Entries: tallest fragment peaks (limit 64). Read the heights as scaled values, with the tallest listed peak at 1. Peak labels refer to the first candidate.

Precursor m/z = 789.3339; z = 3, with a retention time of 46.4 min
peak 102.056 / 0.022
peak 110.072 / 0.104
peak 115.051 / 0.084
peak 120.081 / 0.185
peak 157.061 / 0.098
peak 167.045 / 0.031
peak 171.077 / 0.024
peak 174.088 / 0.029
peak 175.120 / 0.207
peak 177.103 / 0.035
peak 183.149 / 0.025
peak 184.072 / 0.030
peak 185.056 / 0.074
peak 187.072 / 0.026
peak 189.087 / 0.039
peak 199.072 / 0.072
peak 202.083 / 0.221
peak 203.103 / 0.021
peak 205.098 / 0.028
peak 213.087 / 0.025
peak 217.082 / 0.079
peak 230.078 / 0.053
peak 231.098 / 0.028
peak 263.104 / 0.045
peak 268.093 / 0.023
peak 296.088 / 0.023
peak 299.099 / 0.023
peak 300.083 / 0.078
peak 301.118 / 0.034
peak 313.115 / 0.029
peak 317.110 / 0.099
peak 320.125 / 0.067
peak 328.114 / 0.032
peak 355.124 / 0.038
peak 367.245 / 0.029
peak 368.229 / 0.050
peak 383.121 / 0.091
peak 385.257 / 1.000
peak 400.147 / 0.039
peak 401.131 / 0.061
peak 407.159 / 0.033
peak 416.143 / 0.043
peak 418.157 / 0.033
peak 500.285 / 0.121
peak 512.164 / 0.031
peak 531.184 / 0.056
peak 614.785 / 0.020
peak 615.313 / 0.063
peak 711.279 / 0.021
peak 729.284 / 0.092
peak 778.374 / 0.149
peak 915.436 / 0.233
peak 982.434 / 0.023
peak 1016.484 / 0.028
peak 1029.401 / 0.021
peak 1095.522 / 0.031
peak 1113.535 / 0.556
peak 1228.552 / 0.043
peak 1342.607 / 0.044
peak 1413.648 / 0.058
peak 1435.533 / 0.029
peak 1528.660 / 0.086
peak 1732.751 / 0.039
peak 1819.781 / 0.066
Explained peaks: {"y1+": 175.120, "y3+": 385.257, "y4+": 500.285, "y5+": 615.313, "y6+": 778.374, "y7+": 915.436, "y8+": 1016.484, "y9+": 1113.535, "y10+": 1228.552, "y10++": 614.785, "y11+": 1342.607, "y12+": 1413.648, "y13+": 1528.660, "y15+": 1732.751, "y16+": 1819.781, "b2+": 202.083, "b3+": 317.110, "b4+": 418.157, "y3-H2O+": 367.245, "y3-NH3+": 368.229, "y9-H2O+": 1095.522, "b2-H2O+": 184.072, "b2-NH3+": 185.056, "b3-H2O+": 299.099, "b3-NH3+": 300.083, "b4-H2O+": 400.147, "b4-NH3+": 401.131, "a2+": 174.088, "int(GF-CO)": 177.103, "int(DA)": 187.072, "int(DT-CO)": 189.087, "int(DT-H2O)": 199.072, "int(TE-CO)": 203.103, "int(GF)": 205.098, "int(DP)": 213.087, "int(DT)": 217.082, "int(ND)": 230.078, "int(TE)": 231.098, "int(FD)": 263.104, "int(GFD)": 320.125, "int(DDP)": 328.114, "int(SGFD)": 407.159, "int(DAND)": 416.143, "int(HYDD)": 531.184, "int(PTHYDD)": 729.284, "immonium E": 102.056, "immonium H": 110.072, "immonium F": 120.081}
Call: SNDTESGFDANDPTHYDDPLR
Match probability: 99%
Chemical formula: C98H140N28O41; Precursor mass error: +2.9 ppm; Explained intensity: 88%; Bonds covered: 17 of 20; Protein match: Lipoprotein (HMPREF9195_01444, A0AA87NQL0); Neutral mass: 2364.980 Da; Order taken from the database: S1-N2, G7-F8, P19-L20

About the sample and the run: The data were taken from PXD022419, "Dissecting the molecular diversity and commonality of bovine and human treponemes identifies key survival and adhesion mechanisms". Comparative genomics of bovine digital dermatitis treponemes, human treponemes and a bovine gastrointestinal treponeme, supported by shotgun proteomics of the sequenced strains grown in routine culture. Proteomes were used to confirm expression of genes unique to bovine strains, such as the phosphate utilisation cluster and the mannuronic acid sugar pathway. Recorded for this sample: material: cell pellet. The digest was prepared with trypsin. Instrument for these spectra: Q Exactive.